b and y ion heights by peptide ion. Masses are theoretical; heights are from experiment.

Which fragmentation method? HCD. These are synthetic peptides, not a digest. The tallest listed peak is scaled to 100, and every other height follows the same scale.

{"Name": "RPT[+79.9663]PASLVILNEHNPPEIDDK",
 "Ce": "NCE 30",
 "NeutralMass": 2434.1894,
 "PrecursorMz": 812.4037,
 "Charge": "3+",
 "peak_list": [[147.11, 6, "y1"], [254.16, 19, "b2"], [262.14, 11, "y2"], [377.17, 5, "y3"], [435.18, 3, "b3"], [451.73, 3, "b8^2"], [490.25, 3, "y4"], [508.27, 3, "b9^2"], [532.75, 3, "y9^2"], [597.28, 2, "y10^2"], [654.30, 3, "y11^2"], [686.36, 1, "b12^2"], [710.84, 2, "y12^2"], [716.35, 3, "y6"], [754.88, 4, "b13^2"], [767.38, 2, "y13^2"], [803.38, 7, "b7"], [811.91, 12, "b14^2"], [813.40, 100, "y7"], [902.45, 7, "b8"], [927.44, 8, "y8"], [973.48, 3, "b17^2"], [1001.02, 16, "y18^2"], [1015.53, 4, "b9"], [1030.02, 2, "b18^2"], [1064.50, 3, "y9"], [1087.54, 3, "b19^2"], [1091.53, 3, "y19^2"], [1128.62, 1, "b10"], [1145.05, 2, "b20^2"], [1193.54, 1, "y10"], [1307.59, 3, "y11"], [1371.70, 2, "b12"], [1420.67, 2, "y12"]]}

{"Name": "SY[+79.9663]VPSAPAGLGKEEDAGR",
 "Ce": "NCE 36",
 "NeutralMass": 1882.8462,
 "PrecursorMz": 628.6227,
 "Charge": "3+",
 "peak_list": [[175.12, 3, "y1"], [303.18, 20, "y3"], [331.07, 100, "b2"], [402.70, 1, "y7^2"], [418.20, 4, "y4"], [430.14, 14, "b3"], [431.21, 2, "y8^2"], [487.75, 1, "y9^2"], [516.26, 7, "y10^2"], [547.25, 5, "y5"], [551.78, 6, "y11^2"], [600.30, 57, "y12^2"], [635.82, 17, "y13^2"], [676.29, 9, "y6"], [679.34, 9, "y14^2"], [685.26, 1, "b6"], [727.87, 31, "y15^2"], [777.40, 2, "y16^2"], [804.38, 4, "y7"], [861.41, 24, "y8"], [974.49, 6, "y9"], [1031.51, 13, "y10"], [1102.55, 9, "y11"], [1199.60, 27, "y12"], [1270.64, 3, "y13"], [1357.67, 4, "y14"]]}

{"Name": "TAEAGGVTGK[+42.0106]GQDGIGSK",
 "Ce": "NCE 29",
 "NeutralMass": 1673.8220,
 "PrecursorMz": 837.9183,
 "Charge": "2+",
 "peak_list": [[147.11, 7, "y1"], [173.09, 41, "b2"], [291.17, 27, "y3"], [302.13, 40, "b3"], [373.17, 8, "b4"], [404.25, 4, "y4"], [461.27, 30, "y5"], [487.21, 6, "b6"], [576.30, 50, "y6"], [586.28, 11, "b7"], [623.33, 5, "y13^2"], [687.33, 16, "b8"], [761.38, 61, "y8"], [931.48, 6, "y9"], [971.48, 6, "b11"], [988.51, 66, "y10"], [1089.55, 100, "y11"], [1188.62, 17, "y12"], [1245.64, 24, "y13"], [1302.66, 47, "y14"], [1373.70, 13, "y15"]]}

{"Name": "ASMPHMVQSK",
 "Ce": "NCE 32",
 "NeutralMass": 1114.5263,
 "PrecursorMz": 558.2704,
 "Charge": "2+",
 "peak_list": [[147.11, 17, "y1"], [159.08, 13, "b2"], [234.14, 19, "y2"], [362.20, 7, "y3"], [365.19, 51, "y6^2"], [413.72, 100, "y7^2"], [461.27, 15, "y4"], [479.24, 15, "y8^2"], [522.75, 3, "y9^2"], [524.23, 3, "b5"], [592.31, 40, "y5"], [655.27, 3, "b6"], [729.37, 23, "y6"], [754.34, 2, "b7"], [826.42, 84, "y7"], [882.40, 4, "b8"], [957.46, 6, "y8"]]}

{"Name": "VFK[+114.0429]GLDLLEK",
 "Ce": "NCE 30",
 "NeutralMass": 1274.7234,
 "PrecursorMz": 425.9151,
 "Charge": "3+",
 "peak_list": [[147.11, 48, "y1"], [195.12, 2, "y3^2"], [245.14, 7, "b3^2"], [247.14, 26, "b2"], [251.67, 5, "y4^2"], [276.16, 54, "y2"], [309.18, 1, "y5^2"], [387.71, 2, "b6^2"], [389.24, 79, "y3"], [444.25, 1, "b7^2"], [489.28, 11, "b3"], [502.32, 54, "y4"], [515.30, 37, "y8^2"], [546.30, 5, "b4"], [588.83, 21, "y9^2"], [617.35, 84, "y5"], [659.39, 4, "b5"], [730.43, 15, "y6"], [774.41, 8, "b6"], [787.46, 100, "y7"], [887.50, 3, "b7"], [1029.59, 3, "y8"]]}

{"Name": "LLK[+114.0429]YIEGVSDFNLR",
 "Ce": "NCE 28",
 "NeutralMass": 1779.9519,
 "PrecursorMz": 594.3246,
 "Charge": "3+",
 "peak_list": [[175.12, 4, "y1"], [227.18, 10, "b2"], [275.16, 2, "y4^2"], [288.20, 3, "y2"], [376.19, 6, "y6^2"], [402.25, 9, "y3"], [425.72, 2, "y7^2"], [437.76, 1, "b6^2"], [466.27, 3, "b7^2"], [469.31, 6, "b3"], [549.31, 33, "y4"], [559.32, 1, "b9^2"], [632.38, 8, "b4"], [664.34, 28, "y5"], [745.46, 9, "b5"], [751.37, 100, "y6"], [777.90, 9, "y12^2"], [834.44, 2, "y13^2"], [850.44, 6, "y7"], [874.50, 6, "b6"], [907.46, 20, "y8"], [931.52, 20, "b7"], [1030.59, 3, "b8"], [1036.51, 7, "y9"], [1149.59, 2, "y10"]]}